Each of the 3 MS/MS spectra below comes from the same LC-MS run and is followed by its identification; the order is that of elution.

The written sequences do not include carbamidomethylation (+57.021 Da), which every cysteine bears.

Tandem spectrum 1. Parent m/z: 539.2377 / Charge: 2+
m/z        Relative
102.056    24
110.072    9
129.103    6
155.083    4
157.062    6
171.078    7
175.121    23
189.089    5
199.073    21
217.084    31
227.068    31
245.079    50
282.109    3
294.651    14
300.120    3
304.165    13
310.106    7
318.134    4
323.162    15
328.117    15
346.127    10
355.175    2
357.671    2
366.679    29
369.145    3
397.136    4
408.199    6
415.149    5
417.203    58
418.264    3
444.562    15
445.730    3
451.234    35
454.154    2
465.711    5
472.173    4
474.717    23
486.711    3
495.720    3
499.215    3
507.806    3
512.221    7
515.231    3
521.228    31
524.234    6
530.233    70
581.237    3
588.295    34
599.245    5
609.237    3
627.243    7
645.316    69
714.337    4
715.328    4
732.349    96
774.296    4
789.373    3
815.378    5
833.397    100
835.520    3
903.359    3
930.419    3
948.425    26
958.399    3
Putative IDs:
1) (+42.01)-SDTSGHFER: high
Mods: acetylation on the N-terminus | Backbone bonds with an ion: 8 of 8 | Source protein: Annexin A7 (ANXA7, P20073)
Labelled peaks:
102.056  a1
110.072  imm H
171.078  internal TS-H2O
175.121  y1
189.089  internal TS
217.084  a2
227.068  b2-H2O
245.079  b2
294.651  y4++
304.165  y2
318.134  a3
323.162  y5++
328.117  b3-H2O
346.127  b3
357.671  y6-H2O++
366.679  y6++
408.199  y7-H2O++
415.149  b4-H2O
417.203  y7++
451.234  y3
465.711  y8-H2O++
472.173  b5-H2O
474.717  y8++
530.233  precursor-H2O++
588.295  y4
599.245  a6
609.237  b6-H2O
627.243  b6
645.316  y5
714.337  y6-H2O
715.328  y6-NH3
732.349  y6
833.397  y7
903.359  b8
930.419  y8-H2O
948.425  y8

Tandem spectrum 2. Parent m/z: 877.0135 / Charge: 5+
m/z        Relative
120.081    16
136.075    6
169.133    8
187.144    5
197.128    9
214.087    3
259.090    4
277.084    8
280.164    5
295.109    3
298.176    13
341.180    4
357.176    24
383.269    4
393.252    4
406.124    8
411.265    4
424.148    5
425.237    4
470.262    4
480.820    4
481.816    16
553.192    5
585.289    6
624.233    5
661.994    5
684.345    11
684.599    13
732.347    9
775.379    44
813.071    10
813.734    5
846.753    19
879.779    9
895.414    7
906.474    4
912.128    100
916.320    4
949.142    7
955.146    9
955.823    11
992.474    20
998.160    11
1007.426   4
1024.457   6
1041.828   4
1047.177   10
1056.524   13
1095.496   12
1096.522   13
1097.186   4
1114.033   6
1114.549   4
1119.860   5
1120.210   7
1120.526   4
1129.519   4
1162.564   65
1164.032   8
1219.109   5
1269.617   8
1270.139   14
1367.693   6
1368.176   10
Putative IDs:
1) LNEIDFYEAFM(+15.99)EEPVTIPDKPNSEEEIVNFVEEHRR: high
Mods: oxidation on M11 | Backbone bonds with an ion: 18 of 35 | Source protein: Calsequestrin-1 (CASQ1, P31415)
Labelled peaks:
120.081  imm F
136.075  imm Y
169.133  internal PV-CO
197.128  internal PV
259.090  internal EE
277.084  internal M(+15.99)E
280.164  internal PVT-H2O
295.109  internal FM(+15.99)
298.176  internal PVT
341.180  internal PDK
357.176  b3
406.124  internal M(+15.99)EE
470.262  b4
553.192  internal FM(+15.99)EE
585.289  b5
661.994  y16+++
732.347  b6
775.379  y19+++
813.071  y20+++
846.753  y21+++
879.779  y22+++
895.414  b7
912.128  y23+++
955.146  y24+++
992.474  y16++
998.160  y25+++
1007.426  b8-NH3
1024.457  b8
1047.177  y26+++
1056.524  y17++
1095.496  b9
1114.033  y18++
1119.860  y28+++
1162.564  y19++
1219.109  y20++
1269.617  y21++
1367.693  y23++

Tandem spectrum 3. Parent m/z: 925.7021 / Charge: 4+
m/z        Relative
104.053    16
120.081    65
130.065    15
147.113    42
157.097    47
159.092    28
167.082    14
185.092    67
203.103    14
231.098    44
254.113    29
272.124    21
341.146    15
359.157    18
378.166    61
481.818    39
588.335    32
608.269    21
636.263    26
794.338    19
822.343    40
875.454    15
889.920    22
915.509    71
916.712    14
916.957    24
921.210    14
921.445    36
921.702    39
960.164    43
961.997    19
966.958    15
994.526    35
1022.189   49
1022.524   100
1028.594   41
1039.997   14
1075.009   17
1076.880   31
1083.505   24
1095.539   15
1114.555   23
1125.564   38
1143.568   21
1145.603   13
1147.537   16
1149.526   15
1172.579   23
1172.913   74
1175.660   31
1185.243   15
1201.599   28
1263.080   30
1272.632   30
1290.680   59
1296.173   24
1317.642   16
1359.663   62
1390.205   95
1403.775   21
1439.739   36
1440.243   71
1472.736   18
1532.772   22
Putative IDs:
1) PSSSGGYWVGMSTIRPNPGFSMLDFLSERPWIK: high
Mods: none | Backbone bonds with an ion: 20 of 32 | Source protein: Adipocyte plasma membrane-associated protein (APMAP, Q9HDC9)
Labelled peaks:
104.053  imm M
120.081  imm F
147.113  y1
157.097  a2
159.092  imm W
167.082  b2-H2O
185.092  b2
254.113  b3-H2O
272.124  b3
341.146  b4-H2O
359.157  b4
588.335  y9++
608.269  a7
636.263  b7
822.343  b8
915.509  y7
921.210  precursor-H2O++++
921.445  precursor-NH3++++
921.702  precursor-NH3++++ isotope
960.164  y25+++
961.997  y16++
1022.189  y26+++
1022.524  y26+++ isotope
1028.594  y8
1039.997  b20++
1075.009  b21-NH3++
1083.505  b21++
1095.539  y28+++
1114.555  y29+++
1143.568  y30+++
1145.603  y19++
1147.537  b31+++
1172.579  y31+++
1172.913  y31+++ isotope
1175.660  y9
1185.243  b32+++
1201.599  y32+++
1263.080  b24++
1290.680  y10
1296.173  y22++
1390.205  y24++
1403.775  y11
1439.739  y25++
1440.243  y25++ isotope
1532.772  y26++

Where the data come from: The sample was obtained from Homo sapiens. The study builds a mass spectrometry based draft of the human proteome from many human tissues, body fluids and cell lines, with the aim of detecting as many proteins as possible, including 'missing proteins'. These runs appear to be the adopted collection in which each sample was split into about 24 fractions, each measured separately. The protease used was trypsin. The technique used to fragment the peptides was HCD.